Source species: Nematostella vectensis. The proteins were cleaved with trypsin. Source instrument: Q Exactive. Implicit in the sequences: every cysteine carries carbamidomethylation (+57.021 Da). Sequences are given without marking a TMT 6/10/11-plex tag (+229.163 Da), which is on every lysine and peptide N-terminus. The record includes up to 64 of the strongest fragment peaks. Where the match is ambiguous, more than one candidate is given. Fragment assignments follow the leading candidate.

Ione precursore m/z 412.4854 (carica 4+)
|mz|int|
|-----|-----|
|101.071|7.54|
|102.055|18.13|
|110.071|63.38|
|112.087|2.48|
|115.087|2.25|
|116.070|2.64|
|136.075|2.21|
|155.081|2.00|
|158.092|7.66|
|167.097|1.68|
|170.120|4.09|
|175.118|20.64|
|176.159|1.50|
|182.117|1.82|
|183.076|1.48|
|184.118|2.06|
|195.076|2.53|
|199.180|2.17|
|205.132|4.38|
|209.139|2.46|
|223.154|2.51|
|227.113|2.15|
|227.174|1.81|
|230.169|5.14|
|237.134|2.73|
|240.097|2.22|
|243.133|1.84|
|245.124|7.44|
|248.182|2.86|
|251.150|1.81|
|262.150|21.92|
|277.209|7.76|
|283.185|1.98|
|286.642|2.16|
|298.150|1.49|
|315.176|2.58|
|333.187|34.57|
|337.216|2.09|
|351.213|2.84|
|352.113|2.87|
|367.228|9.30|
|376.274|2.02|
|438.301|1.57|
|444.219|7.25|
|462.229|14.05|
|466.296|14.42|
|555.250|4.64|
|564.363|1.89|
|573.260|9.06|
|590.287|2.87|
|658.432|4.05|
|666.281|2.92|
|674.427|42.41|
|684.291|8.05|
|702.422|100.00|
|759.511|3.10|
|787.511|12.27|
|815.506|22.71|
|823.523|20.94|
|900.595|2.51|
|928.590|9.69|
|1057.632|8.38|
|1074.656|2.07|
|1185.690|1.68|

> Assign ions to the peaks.
101.071 [immonium Q], 102.055 [immonium E], 110.071 [immonium H], 112.087 [immonium R-NH3], 158.092 [y1-NH3], 167.097 [y3++], 175.118 [y1], 184.118 [b1++], 199.180 [internal IL-CO], 209.139 [internal VH-CO], 223.154 [internal HI-CO], 227.174 [internal IL], 230.169 [whole tag], 237.134 [internal VH], 243.133 [internal LE], 245.124 [y2-NH3], 251.150 [internal HI], 262.150 [y2], 283.185 [b3++], 286.642 [y5-H2O++], 315.176 [y3-H2O], 333.187 [y3], 367.228 [b1], 438.301 [a2], 444.219 [y4-H2O], 462.229 [y4], 466.296 [b2], 573.260 [y5-NH3], 590.287 [y5], 674.427 [a4], 702.422 [b4], 787.511 [a5], 815.506 [b5], 900.595 [a6], 928.590 [b6], 1057.632 [b7], 1185.690 [b8]

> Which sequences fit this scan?
HVVHILEQEASR, probability 0.99

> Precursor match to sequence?
+1.3 ppm, based on a calculated m/z of 412.4848.

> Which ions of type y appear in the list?
y1, y2, y3, y4 and y5.

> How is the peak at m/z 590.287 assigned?
That's y5 at m/z 590.287, in other words the last 5 residues (QEASR), charge 1+.